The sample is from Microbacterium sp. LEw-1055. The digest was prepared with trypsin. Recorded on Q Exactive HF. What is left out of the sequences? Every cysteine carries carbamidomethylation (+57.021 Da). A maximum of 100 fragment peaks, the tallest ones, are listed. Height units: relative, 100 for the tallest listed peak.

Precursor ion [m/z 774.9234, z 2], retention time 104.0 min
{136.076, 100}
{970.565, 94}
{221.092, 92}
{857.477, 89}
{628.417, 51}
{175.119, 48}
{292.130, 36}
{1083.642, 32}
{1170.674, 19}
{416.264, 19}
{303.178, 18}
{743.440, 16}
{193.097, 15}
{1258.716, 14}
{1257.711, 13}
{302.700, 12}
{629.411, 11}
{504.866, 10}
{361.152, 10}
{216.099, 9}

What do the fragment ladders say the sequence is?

A neutral mass of 1547.832 Da follows from the precursor at m/z 774.9234 with charge 2+.

y-ion ladder, read starting at the C-terminus, from H2O plus a proton (19.018):
y1 175.119: +156.101 = R
y2 303.178: +128.059 = Q
y3 416.264: +113.086 = L/I
y5 628.417: +212.153 = a gap that could be L/I + V
y6 743.440: +115.023 = D
y7 857.477: +114.037 = N
y8 970.565: +113.088 = L/I
y9 1083.642: +113.077 = L/I
y10 1170.674: +87.032 = S
y11 1257.711: +87.037 = S
How far from the last y ion to MH+? 291.13 = a gap that could be Q + Y

b series read N-terminus first; origin at a proton (1.007):
b2 221.092: +220.085 = a gap that could be G + Y
b3 292.130: +71.038 = A

The steps fix {220.085}ASSLLND{212.153}LQR, where a mass stands for residues that they leave open. Mass does not tell L from I, so L stands for either.

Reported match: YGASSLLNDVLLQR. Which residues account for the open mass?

220.085 = YG (calculated 220.085)
212.153 = VL (calculated 212.152)
The peptide's calculated mass is 1547.831 Da.

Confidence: confident, 99%
Ion assignments: Imm-Y = 136.076, y1 = 175.119, a2 = 193.097, int GAS = 216.099, b2 = 221.092, b3 = 292.130, y2 = 303.178, b4-H2O = 361.152, y3 = 416.264, y5 = 628.417, y6 = 743.440, y7 = 857.477, y8 = 970.565, y9 = 1083.642, y10 = 1170.674, y11 = 1257.711, y11 M+1 = 1258.716